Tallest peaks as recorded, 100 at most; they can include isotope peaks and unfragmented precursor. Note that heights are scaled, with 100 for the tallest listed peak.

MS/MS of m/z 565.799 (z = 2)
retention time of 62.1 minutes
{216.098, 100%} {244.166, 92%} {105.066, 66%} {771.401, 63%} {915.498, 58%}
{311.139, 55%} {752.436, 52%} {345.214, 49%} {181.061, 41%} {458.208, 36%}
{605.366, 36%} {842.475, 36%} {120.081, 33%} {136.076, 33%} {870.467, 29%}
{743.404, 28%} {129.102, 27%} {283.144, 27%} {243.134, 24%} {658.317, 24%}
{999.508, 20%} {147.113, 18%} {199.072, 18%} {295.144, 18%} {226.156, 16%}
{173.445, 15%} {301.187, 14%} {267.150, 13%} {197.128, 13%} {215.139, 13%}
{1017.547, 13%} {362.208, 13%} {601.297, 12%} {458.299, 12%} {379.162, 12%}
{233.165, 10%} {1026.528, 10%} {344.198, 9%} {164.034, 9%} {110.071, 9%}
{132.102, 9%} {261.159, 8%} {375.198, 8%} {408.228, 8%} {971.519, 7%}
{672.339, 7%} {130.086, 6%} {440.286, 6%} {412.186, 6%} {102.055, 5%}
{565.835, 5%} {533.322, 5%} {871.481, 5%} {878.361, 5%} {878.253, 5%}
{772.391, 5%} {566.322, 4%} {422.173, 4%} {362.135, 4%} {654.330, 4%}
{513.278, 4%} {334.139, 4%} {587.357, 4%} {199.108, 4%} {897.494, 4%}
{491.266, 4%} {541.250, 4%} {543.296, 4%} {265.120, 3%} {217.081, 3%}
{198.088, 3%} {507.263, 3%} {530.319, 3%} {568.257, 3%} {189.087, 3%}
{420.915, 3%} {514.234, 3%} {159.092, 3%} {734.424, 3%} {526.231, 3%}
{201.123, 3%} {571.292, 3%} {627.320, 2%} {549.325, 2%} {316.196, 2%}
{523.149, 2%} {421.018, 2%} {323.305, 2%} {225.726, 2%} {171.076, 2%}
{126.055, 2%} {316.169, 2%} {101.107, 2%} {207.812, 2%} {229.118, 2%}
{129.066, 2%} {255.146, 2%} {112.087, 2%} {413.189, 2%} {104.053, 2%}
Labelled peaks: y1 147.113, y2 244.166, y3 345.214, y4 458.299, y5 605.366, y6 752.436, y7 915.498, b2 216.098, b3 379.162, b4 526.231, y1-H2O 129.102, y1-NH3 130.086, y2-H2O 226.156, y4-H2O 440.286, y5-H2O 587.357, y6-H2O 734.424, y7-H2O 897.494, y8-NH3 1026.528, y8-H2O²⁺ 513.278, b2-H2O 198.088, b2-NH3 199.072, b3-NH3 362.135, int(IT-H2O) 197.128, int(TP) 199.108, int(IT) 215.139, int(FI-CO) 233.165, int(FI) 261.159, int(FF-CO) 267.150, int(YF-CO) 283.144, int(FF) 295.144, int(YF) 311.139, int(FIT-H2O) 344.198, int(FIT) 362.208, int(FFI) 408.228, int(YFF) 458.208, int(YFFI) 571.292, immonium K 101.107, immonium F 120.081, immonium Y 136.076
Peptide: SQYFFITPK [confident, 99%]
Mods: none
Calculated mass: 1129.5808 Da
Observed mass: 1129.583 Da
Order not fixed by the main ion series: S1-Q2

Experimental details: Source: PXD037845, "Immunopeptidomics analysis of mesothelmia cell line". Derived from Homo sapiens. No protease digestion was performed before the peptides were measured. The instrument in this experiment was Orbitrap Fusion.